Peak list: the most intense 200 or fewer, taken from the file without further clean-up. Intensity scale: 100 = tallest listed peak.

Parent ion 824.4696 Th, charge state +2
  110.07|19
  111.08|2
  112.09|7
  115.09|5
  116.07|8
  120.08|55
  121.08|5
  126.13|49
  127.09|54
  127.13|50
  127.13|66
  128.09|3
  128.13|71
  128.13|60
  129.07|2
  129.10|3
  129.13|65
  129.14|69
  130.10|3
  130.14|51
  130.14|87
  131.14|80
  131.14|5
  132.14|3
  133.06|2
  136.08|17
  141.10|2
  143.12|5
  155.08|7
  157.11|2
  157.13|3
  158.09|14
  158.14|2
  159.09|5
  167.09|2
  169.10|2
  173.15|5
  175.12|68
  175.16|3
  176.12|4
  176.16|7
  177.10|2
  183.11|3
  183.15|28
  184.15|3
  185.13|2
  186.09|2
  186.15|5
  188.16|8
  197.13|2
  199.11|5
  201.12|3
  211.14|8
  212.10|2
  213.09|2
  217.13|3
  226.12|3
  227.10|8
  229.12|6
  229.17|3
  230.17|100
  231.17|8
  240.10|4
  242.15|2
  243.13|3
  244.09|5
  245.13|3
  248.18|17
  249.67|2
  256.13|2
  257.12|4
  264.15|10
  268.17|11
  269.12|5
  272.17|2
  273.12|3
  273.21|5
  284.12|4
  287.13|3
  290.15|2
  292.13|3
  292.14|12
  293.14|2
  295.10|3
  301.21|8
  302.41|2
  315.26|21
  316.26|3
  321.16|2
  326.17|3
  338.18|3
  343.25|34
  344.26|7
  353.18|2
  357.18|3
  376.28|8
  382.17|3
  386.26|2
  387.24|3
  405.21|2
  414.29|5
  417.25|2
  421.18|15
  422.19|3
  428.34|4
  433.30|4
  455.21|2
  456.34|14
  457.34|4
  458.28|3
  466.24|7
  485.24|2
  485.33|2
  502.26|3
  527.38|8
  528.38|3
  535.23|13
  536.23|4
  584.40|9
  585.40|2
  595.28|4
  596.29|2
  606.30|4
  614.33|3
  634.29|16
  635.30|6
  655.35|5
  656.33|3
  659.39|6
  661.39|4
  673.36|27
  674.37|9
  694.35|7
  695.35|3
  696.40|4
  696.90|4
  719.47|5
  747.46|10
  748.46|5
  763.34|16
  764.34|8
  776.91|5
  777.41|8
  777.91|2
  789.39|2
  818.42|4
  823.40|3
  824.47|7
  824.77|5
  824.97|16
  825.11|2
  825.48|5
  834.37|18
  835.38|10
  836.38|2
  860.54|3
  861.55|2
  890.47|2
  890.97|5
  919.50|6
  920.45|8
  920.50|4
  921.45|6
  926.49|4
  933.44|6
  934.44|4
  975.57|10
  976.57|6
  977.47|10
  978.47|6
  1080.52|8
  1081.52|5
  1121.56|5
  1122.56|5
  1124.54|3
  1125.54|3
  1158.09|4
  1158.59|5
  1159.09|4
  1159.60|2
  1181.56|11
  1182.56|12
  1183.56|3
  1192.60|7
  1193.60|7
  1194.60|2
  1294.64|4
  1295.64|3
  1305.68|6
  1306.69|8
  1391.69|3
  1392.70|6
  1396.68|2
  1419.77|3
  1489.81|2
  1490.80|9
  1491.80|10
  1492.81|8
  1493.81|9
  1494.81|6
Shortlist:
1. (+229.16)-LIAGYLDQQLER, confident, 99%
Modifications: a TMT 6/10/11-plex tag on the N-terminus
Theoretical neutral mass: 1646.9195 Da
Precursor mass error: +3.1 ppm
Bond coverage: 9 of 11
Stretches of unproven order: L10-E11
Fragment assignments:
- 112.09: R-NH3 immonium
- 126.13: tag reporter
- 127.13: tag reporter
- 127.13: tag reporter
- 128.13: tag reporter
- 128.13: tag reporter
- 129.13: tag reporter
- 129.14: tag reporter
- 130.14: tag reporter
- 130.14: tag reporter
- 131.14: tag reporter
- 131.14: tag reporter
- 132.14: tag reporter M+1
- 136.08: Y immonium
- 157.11: y1-H2O
- 158.09: y1-NH3
- 175.12: y1
- 176.12: y1 M+1
- 230.17: cleaved tag
- 231.17: cleaved tag M+1
- 242.15: internal-IAG
- 287.13: y2-NH3
- 292.13: internal-AGY
- 315.26: a1
- 316.26: a1 M+1
- 343.25: b1
- 344.26: b1 M+1
- 357.18: internal-LDQ
- 405.21: internal-IAGY
- 417.25: y3
- 428.34: a2
- 456.34: b2
- 457.34: b2 M+1
- 485.24: internal-LDQQ
- 527.38: b3
- 528.38: b3 M+1
- 584.40: b4
- 585.40: b4 M+1
- 655.35: y5-H2O
- 656.33: y5-NH3
- 673.36: y5
- 674.37: y5 M+1
- 719.47: a5
- 747.46: b5
- 748.46: b5 M+1
- 824.47: p^2
- 860.54: b6
- 861.55: b6 M+1
- 975.57: b7
- 976.57: b7 M+1
- 1121.56: y9
- 1122.56: y9 M+1
- 1192.60: y10
- 1193.60: y10 M+1
- 1194.60: y10 M+2
- 1305.68: y11
- 1306.69: y11 M+1

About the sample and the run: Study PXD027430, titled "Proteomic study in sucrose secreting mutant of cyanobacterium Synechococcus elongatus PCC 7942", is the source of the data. Source species: Synechococcus elongatus PCC 7942 = FACHB-805. Conditions of this sample: strain: PCC 7942. Protease for the digest: trypsin. Which instrument? Q Exactive HF.